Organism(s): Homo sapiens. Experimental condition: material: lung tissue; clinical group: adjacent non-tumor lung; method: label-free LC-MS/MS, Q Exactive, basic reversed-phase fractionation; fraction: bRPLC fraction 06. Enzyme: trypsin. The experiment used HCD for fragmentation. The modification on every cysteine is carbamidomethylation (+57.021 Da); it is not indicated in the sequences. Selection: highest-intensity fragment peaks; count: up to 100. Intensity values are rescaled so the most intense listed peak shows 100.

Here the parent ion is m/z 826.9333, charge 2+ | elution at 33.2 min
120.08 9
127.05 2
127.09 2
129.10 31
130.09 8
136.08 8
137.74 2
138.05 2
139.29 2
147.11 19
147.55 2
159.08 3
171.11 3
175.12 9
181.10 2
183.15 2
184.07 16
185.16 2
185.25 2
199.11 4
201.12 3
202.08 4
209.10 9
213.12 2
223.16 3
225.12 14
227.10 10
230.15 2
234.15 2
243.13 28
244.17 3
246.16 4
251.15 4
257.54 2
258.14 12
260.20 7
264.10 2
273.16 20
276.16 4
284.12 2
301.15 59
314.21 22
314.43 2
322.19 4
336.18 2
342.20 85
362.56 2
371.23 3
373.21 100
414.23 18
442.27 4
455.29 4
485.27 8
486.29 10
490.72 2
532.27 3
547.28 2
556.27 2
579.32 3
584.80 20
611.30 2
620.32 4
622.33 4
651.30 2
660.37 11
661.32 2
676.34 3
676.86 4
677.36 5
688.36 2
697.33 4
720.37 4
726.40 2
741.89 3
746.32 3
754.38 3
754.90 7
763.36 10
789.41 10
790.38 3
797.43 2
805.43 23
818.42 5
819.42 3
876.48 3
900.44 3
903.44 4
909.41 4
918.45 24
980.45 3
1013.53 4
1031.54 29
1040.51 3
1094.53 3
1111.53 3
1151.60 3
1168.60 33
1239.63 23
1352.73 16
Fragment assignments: {"y1": 147.11, "y2": 260.20, "y5": 660.37, "y6": 789.41, "y7": 918.45, "y8": 1031.54, "y9": 1168.60, "y9^2": 584.80, "y10": 1239.63, "y10^2": 620.32, "y11^2": 676.86, "y12^2": 726.40, "y13^2": 754.90, "b2": 202.08, "b3": 301.15, "b4": 414.23, "b5": 485.27, "b6": 622.33, "b12^2": 697.33, "y1-18": 129.10, "y1-17": 130.09, "y7-18": 900.44, "y8-18": 1013.53, "b2-18": 184.07, "a3": 273.16, "precursor-17^2": 818.42, "internal-AH": 209.10, "internal-HL-28": 223.16, "internal-LE-18": 225.12, "internal-LE": 243.13, "internal-HL": 251.15, "internal-LAH": 322.19, "y11^2 M+1": 677.36}
Possible identities:
  (carb)-TGVLAHLEEERDLK, probability 0.99
Modifications: carbamylation on the N-terminus; Molecular formula: C70H117N21O25; Precursor mass error: -0.5 ppm; Matched intensity: 49%; Bond coverage: 11 of 13; Protein: Myosin-11 (MYH11, P35749); Protein positions: 772-785; Order not fixed by the main ion series: E10-D12